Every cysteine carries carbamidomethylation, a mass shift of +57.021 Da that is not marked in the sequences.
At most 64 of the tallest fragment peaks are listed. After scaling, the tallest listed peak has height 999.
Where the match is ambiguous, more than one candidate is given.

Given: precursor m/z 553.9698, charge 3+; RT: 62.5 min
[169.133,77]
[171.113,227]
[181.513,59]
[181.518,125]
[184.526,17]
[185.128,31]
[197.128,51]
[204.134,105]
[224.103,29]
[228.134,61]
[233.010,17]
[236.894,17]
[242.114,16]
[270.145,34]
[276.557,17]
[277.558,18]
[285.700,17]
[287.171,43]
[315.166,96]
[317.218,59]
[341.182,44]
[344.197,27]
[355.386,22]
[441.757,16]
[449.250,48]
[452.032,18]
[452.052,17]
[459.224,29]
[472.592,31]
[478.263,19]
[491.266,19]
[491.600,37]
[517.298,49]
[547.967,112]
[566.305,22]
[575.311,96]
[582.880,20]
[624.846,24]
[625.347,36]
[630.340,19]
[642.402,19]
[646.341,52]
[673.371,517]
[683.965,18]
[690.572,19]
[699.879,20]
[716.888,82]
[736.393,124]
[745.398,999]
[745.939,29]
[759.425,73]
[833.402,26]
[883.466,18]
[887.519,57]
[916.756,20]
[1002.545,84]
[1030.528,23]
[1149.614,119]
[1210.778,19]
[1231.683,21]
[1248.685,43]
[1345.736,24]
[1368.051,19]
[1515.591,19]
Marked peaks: 204.134 y2+ +GK | 317.218 y3+ +L | 517.298 y5+ +AE | 646.341 y6+ +E | 759.425 y7+ +L | 887.519 y8+ +K | 1002.545 y9+ +D | 1149.614 y10+ +F | 575.311 y10++ | 1248.685 y11+ +V | 624.846 y11++ | 1345.736 y12+ +P | 673.371 y12++ | 716.888 y13++ +S | 478.263 y13+++ | 745.398 y14++ +G | 171.113 b2+ +GL | 228.134 b3+ +G | 315.166 b4+ +S | 566.305 y10-H2O++ | 736.393 y14-H2O++ | 883.466 b9-H2O+ | 287.171 a4+ | 547.967 precursor-H2O+++ | 169.133 internal PV-CO | 197.128 internal PV | 224.103 internal GSP-H2O | 242.114 internal GSP | 341.182 internal GSPV | 344.197 internal PVF | 459.224 internal PVFD | 625.347 y11++ isotope
Top hit: GLGSPVFDKLEAELGK, probability 99%
Molecular formula: C75H122N18O24 | Matched intensity: 80% | Taxon: Chlamydomonas reinhardtii | Measured neutral mass: 1658.888 Da | Stretches of unproven order: G1-L2, A12-E13, G15-K16

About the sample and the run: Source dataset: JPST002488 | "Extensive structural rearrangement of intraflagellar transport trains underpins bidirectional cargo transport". Source organism: Chlamydomonas reinhardtii. Recorded for this sample: strain: CC-4422 (dhc1b-3, mt+); genotype: dhc1b-3 temperature-sensitive dynein-2 heavy chain mutant; material: cilia; treatment: 34 °C for 10 hours, in situ DSSO cross-linking; medium: Tris-acetate-phosphate (TAP); extract: DSSO cross-linked peptides, size exclusion chromatography fraction; fraction: SEC C4. The protein sample was treated with trypsin for digestion. Data were collected on Orbitrap Eclipse.